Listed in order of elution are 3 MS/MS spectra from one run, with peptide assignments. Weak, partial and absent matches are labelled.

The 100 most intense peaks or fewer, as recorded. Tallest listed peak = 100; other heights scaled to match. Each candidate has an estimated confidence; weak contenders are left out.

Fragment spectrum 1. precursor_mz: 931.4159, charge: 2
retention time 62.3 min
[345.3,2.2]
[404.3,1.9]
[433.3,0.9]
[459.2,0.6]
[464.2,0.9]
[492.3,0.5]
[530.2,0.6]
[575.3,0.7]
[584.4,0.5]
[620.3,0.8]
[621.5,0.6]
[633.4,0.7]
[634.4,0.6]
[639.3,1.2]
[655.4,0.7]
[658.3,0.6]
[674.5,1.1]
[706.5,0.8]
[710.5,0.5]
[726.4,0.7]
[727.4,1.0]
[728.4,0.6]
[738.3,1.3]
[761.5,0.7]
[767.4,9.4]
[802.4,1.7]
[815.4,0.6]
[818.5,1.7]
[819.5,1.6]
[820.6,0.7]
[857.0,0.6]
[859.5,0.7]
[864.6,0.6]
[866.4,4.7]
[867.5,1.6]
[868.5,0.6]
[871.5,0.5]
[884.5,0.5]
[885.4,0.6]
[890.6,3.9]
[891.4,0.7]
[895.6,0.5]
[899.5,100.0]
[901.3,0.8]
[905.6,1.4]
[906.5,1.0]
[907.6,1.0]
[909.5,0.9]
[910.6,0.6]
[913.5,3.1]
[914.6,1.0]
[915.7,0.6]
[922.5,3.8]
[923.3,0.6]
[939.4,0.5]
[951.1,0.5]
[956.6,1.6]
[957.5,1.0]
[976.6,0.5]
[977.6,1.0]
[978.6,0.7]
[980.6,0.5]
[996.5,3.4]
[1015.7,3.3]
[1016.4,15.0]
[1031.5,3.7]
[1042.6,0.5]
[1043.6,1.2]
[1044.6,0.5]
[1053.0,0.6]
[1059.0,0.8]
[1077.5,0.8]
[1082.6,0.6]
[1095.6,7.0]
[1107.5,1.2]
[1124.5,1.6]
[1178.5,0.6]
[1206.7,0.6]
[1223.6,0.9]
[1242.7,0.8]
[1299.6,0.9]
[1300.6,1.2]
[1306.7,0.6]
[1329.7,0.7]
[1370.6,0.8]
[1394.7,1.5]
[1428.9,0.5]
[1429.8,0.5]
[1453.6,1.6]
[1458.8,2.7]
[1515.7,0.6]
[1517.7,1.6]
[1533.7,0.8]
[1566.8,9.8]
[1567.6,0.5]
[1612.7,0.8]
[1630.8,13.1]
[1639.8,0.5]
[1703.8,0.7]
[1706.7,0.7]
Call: none found

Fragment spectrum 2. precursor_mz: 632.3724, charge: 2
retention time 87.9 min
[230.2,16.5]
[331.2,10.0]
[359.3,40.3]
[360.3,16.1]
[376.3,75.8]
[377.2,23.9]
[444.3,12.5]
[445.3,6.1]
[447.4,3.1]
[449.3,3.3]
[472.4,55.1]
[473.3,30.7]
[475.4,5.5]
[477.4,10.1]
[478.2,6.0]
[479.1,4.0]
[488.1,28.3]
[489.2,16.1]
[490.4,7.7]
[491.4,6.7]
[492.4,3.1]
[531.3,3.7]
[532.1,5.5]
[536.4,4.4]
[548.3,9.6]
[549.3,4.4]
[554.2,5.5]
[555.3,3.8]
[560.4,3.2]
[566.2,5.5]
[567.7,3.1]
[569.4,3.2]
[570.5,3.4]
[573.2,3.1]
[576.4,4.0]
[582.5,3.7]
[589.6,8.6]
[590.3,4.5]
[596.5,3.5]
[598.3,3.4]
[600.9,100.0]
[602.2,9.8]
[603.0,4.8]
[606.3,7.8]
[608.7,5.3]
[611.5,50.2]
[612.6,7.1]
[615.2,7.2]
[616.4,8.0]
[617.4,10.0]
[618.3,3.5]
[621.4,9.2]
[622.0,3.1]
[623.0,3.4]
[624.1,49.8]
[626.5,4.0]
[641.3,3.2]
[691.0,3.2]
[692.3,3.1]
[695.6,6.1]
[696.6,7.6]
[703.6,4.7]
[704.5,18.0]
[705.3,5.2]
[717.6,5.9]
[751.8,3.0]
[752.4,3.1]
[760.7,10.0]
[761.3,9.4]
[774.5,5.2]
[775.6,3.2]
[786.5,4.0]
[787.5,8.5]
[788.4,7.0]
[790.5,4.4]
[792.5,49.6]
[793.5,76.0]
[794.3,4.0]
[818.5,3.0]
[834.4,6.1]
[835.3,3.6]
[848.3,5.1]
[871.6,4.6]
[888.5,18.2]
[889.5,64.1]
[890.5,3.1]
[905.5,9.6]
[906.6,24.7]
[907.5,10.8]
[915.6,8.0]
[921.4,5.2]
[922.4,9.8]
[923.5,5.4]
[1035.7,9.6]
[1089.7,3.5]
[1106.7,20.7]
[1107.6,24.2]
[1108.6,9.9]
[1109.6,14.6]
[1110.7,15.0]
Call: unknown

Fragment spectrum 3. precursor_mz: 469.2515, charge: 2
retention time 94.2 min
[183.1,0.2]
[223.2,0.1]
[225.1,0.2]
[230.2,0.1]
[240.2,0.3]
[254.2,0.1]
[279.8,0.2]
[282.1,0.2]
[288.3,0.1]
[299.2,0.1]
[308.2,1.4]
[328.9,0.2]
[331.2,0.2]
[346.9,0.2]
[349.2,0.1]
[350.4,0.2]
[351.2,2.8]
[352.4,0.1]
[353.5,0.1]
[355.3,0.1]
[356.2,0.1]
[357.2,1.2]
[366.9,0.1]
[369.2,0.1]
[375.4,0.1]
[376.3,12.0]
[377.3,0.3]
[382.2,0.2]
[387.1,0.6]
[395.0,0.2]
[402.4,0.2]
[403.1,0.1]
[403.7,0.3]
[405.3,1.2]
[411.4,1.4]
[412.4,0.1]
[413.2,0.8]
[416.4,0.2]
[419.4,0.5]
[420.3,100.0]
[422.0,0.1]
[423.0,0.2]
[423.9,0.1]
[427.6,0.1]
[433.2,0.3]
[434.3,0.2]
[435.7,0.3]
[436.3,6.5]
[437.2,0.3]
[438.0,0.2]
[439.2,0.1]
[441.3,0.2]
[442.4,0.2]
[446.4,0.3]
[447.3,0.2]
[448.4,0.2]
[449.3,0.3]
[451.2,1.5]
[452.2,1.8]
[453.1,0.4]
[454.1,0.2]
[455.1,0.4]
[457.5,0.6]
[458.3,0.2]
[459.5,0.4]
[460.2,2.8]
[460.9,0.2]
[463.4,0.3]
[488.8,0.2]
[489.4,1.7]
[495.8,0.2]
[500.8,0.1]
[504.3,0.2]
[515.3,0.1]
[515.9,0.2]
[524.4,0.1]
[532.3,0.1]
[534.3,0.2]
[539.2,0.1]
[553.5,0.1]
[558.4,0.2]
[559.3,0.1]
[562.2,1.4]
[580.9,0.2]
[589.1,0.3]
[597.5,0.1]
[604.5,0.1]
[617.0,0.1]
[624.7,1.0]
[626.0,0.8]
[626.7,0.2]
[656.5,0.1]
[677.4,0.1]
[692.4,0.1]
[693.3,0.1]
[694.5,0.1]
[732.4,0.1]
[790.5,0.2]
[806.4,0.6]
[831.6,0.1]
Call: no reliable match

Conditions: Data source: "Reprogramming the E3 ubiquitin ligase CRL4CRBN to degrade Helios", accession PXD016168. The sample derives from Homo sapiens. Conditions of this sample: run type: fraction series; strain: Jurkat; material: cells; health: T-cell acute lymphoblastic leukemia cell line; time: 4 hours; tmt channels: vehicle (DMSO) x3, ALV1 1 µM, ALV2 1 µM; fraction: 10. enzyme=trypsin. MS instrument: Orbitrap Fusion Lumos | fragmentation: CID. Fragment tolerance: 0.5 m/z.